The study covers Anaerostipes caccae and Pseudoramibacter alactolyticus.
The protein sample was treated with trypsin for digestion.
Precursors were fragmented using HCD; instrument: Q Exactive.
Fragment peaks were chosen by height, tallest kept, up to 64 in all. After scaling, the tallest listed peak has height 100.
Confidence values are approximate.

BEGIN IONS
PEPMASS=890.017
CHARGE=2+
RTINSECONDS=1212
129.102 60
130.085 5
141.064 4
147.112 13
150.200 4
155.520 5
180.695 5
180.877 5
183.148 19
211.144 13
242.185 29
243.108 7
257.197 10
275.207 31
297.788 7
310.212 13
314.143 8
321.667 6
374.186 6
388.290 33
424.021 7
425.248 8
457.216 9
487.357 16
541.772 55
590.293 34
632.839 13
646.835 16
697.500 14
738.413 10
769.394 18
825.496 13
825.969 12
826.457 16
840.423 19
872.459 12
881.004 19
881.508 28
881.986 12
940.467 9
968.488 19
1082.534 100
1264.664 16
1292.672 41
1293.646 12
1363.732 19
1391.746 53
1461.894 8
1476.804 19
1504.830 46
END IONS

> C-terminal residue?
Lysine [K].

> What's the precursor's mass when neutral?
1778.019 Da. Working: subtract the proton mass 1.00728 from the m/z, then multiply by 2.

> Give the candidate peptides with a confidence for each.
EGNRNVVAGANPIVLKK
ID confidence: almost certain

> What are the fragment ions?
ion	m/z
y1-H2O	129.10
y1-NH3	130.09
y1	147.11
internal PI-CO	183.15
internal PI	211.14
internal LK	242.19
internal GAN	243.11
y2-H2O	257.20
y2	275.21
internal PIV	310.21
internal AGAN	314.14
y3	388.29
b4	457.22
y4	487.36
b11(2+)	541.77
b12(2+)	590.29
b13(2+)	646.84
y6	697.50
b7	769.39
y16(2+)	825.50
b8	840.42
precursor-H2O(2+)	881.00
precursor-NH3(2+)	881.51
b10	968.49
b11	1082.53
b13	1292.67
b14	1391.75
y14-NH3	1461.89
b15	1504.83